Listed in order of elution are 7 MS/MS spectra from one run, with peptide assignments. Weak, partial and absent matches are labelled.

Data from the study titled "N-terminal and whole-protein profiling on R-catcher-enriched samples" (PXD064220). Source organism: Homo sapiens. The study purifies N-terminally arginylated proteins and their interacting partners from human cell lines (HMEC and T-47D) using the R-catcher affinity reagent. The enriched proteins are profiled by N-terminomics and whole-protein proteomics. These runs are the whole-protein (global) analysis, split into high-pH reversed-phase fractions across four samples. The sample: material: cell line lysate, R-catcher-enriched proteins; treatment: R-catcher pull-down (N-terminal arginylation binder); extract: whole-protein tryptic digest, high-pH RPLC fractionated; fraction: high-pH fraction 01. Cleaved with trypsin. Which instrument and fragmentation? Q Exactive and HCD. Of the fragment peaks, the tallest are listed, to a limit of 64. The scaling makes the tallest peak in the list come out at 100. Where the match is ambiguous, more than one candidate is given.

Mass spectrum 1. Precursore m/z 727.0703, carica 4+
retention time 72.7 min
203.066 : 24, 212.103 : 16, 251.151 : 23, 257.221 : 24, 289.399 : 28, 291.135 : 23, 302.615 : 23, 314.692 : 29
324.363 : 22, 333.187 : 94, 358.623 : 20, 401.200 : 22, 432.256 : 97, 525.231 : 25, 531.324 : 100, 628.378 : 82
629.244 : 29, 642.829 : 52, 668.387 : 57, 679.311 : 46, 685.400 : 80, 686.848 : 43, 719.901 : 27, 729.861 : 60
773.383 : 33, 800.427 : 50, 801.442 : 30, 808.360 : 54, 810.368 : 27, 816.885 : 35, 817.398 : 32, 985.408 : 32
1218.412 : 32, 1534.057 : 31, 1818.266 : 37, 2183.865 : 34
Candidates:
  LHNENAEM(+15.99)DSDSSSSGTETDLHGSLRV with an M+1 precursor 0.90
PTMs: oxidation on M8; Molecular formula: C114H182N36O51S; Order not fixed by the main ion series: L1-H2, N3-A6, M8-D11, G16-E18, T19-L21, G23-V27
Interpreted peaks:
531.324: y5
668.387: y6
333.187: y9^3
642.829: y12^2
729.861: y14^2
773.383: y15^2
816.885: y16^2
251.151: b2
679.311: b6
808.360: b7

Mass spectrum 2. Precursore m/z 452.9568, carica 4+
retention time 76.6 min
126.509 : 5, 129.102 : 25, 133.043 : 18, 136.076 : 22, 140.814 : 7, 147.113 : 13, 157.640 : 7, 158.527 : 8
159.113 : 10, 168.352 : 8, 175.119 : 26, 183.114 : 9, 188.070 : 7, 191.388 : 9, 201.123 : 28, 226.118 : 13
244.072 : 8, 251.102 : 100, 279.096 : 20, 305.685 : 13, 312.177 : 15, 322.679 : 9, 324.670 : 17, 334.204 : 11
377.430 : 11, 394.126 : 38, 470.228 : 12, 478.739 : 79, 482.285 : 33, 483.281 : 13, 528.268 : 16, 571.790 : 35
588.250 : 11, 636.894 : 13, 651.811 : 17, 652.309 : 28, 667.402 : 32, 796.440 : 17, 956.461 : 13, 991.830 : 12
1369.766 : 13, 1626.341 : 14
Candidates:
  DYDLC(+57.02)SVC(+57.02)EGKGLHR 0.99
PTMs: carbamidomethylation on C5 and carbamidomethylation on C8; Molecular formula: C74H117N23O26S2; Error: -0.0 ppm; Order not fixed by the main ion series: D1-Y2, G10-K11, G12-L13
Interpreted peaks:
175.119: y1
312.177: y2
482.285: y4
667.402: y6
334.204: y6^2
796.440: y7
956.461: y8
478.739: y8^2
528.268: y9^2
571.790: y10^2
651.811: y11^2
279.096: b2
394.126: b3
470.228: y8-17^2
251.102: a2
133.043: Imm-C(cam)
136.076: Imm-Y

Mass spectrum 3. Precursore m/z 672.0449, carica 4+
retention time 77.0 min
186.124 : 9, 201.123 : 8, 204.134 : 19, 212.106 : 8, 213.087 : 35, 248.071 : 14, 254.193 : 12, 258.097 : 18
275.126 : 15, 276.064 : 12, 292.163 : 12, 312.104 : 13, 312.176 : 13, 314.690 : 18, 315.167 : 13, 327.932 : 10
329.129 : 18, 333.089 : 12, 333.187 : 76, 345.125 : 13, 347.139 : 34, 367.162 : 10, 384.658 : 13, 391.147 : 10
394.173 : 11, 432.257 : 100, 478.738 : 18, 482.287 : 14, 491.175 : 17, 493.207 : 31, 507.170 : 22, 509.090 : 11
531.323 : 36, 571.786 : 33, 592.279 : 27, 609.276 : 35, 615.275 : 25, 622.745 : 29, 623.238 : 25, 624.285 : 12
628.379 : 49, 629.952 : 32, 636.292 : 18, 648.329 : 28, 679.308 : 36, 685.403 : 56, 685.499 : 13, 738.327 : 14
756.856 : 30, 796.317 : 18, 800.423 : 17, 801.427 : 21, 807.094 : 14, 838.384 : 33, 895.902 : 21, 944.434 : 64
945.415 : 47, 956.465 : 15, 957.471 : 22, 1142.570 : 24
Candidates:
  YKC(+57.02)SVC(+57.02)PDYD(-18.01)LC(+57.02)SVC(+57.02)EGKGLHR 0.40
Interpreted peaks:
312.176: y2
482.287: y4
204.134: y5^3
956.465: y8
478.738: y8^2
1142.570: y10
571.786: y10^2
756.856: y13^2
838.384: y14^2
895.902: y15^2
944.434: y16^2
629.952: y16^3
292.163: b2
391.147: b6-17^2
315.167: internal EGK
329.129: internal C(+57.02)SV-18
347.139: internal C(+57.02)SV
507.170: internal C(+57.02)SVC(+57.02)

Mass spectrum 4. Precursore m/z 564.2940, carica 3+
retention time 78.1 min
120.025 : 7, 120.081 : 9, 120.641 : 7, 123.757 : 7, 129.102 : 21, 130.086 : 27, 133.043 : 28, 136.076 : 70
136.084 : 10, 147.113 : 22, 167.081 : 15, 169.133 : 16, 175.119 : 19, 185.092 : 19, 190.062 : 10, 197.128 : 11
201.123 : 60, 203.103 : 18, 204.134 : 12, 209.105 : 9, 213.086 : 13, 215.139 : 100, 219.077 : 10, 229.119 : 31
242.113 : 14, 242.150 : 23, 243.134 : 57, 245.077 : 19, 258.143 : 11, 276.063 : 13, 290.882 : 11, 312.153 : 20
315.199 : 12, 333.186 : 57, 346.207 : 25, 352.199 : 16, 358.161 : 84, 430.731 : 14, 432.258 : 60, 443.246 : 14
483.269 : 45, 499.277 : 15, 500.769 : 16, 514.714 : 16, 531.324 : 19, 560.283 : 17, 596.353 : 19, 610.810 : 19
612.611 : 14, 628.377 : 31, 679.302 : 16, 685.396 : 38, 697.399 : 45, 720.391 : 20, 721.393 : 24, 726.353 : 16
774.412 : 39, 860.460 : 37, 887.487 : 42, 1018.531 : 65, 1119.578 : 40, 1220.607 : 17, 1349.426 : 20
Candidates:
  LEN(+0.98)ITTGTYTIHAQK 0.90
PTMs: deamidation on N3; Molecular formula: C74H119N19O26; Error: +1.7 ppm; Order not fixed by the main ion series: L1-E2, G7-T8, A13-Q14
Interpreted peaks:
147.113: y1
346.207: y3
483.269: y4
596.353: y5
697.399: y6
860.460: y7
430.731: y7^2
1018.531: y9
1119.578: y10
610.810: y11^2
243.134: b2
358.161: b3
129.102: y1-18
130.086: y1-17
258.143: y2-17
500.769: y9-18^2
215.139: a2
185.092: internal TT-18
201.123: internal N(+0.98)I-28
203.103: internal TT
209.105: internal HA
229.119: internal N(+0.98)I
245.077: internal EN(+0.98)
352.199: internal TIH
136.076: Imm-Y

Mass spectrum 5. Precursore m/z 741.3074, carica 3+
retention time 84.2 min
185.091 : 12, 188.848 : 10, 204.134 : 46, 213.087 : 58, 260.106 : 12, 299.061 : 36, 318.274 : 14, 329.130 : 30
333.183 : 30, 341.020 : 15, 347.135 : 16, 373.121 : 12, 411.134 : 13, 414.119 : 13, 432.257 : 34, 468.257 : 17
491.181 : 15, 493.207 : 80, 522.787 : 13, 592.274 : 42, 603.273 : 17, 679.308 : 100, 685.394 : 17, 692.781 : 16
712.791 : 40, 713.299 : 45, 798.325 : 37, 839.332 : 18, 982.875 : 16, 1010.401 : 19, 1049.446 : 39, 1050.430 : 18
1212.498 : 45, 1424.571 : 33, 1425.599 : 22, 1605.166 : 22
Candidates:
  YKC(+57.02)SVC(+57.02)PDYD(-18.01)LC(+57.02)SVC(+57.02)EGK 0.85
PTMs: carbamidomethylation on C3, carbamidomethylation on C6, dehydration on D10, carbamidomethylation on C12 and carbamidomethylation on C15; Molecular formula: C92H140N24O32S4; Error: +2.5 ppm; Order not fixed by the main ion series: Y1-C6, P7-D8, D10-L11, G17-K18
Interpreted peaks:
204.134: y2
333.183: y3
493.207: y4
592.274: y5
679.308: y6
839.332: y7
1049.446: y9
1212.498: y10
1424.571: y12
712.791: y12^2
798.325: b6
1010.401: b8
185.091: internal PD-28
213.087: internal PD
260.106: internal VC(+57.02)
347.135: internal C(+57.02)SV
713.299: y12^2 13C

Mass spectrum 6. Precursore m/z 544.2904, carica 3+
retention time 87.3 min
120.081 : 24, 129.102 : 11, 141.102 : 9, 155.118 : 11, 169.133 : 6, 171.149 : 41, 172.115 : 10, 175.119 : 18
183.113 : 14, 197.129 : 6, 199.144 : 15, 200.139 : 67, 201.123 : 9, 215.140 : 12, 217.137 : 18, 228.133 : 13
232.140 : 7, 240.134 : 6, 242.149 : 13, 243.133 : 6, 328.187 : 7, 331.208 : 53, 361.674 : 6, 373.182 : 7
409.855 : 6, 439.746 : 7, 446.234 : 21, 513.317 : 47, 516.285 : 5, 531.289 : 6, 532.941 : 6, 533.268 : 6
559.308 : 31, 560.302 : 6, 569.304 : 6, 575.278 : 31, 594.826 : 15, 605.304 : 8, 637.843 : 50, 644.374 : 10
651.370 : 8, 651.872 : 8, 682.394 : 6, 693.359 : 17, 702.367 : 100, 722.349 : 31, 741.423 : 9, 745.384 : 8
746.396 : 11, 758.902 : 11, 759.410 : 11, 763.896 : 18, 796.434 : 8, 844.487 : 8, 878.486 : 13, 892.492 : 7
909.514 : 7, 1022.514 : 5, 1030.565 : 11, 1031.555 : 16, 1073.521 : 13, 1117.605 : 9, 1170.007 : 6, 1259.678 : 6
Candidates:
  NLESRPVIFEDVGR 0.99
PTMs: none; Molecular formula: C71H115N21O23; Error: +1.2 ppm; Order not fixed by the main ion series: S4-R5, P6-V7
Interpreted peaks:
175.119: y1
232.140: y2
331.208: y3
446.234: y4
575.278: y5
722.349: y6
361.674: y6^2
1031.555: y9
516.285: y9^2
637.843: y11^2
702.367: y12^2
758.902: y13^2
228.133: b2
796.434: b7
909.514: b8
693.359: y12-18^2
892.492: b8-17
200.139: a2
169.133: internal PV-28
197.129: internal PV
215.140: internal LE-28
243.133: internal LE
373.182: internal ESR
120.081: Imm-F
759.410: y13^2 13C

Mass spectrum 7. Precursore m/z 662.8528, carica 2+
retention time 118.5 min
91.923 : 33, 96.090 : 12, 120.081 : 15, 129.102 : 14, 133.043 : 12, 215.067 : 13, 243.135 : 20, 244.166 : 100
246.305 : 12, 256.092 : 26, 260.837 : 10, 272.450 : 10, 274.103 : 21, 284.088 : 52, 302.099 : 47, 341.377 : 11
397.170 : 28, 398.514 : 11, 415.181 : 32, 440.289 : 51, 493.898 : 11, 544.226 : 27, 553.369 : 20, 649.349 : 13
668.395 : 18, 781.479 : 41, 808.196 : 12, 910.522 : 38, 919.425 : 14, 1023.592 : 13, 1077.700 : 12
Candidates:
  (+27.99)-EGSIEIDIPVPK 0.90
PTMs: formylation on the N-terminus; Molecular formula: C59H97N13O21; Error: -0.9 ppm; Order not fixed by the main ion series: E1-G2, P9-V10, P11-K12
Interpreted peaks:
244.166: y2
440.289: y4
553.369: y5
668.395: y6
781.479: y7
910.522: y8
1023.592: y9
215.067: b2
302.099: b3
415.181: b4
544.226: b5
129.102: y1-18
284.088: b3-18
397.170: b4-18
274.103: a3
243.135: internal IE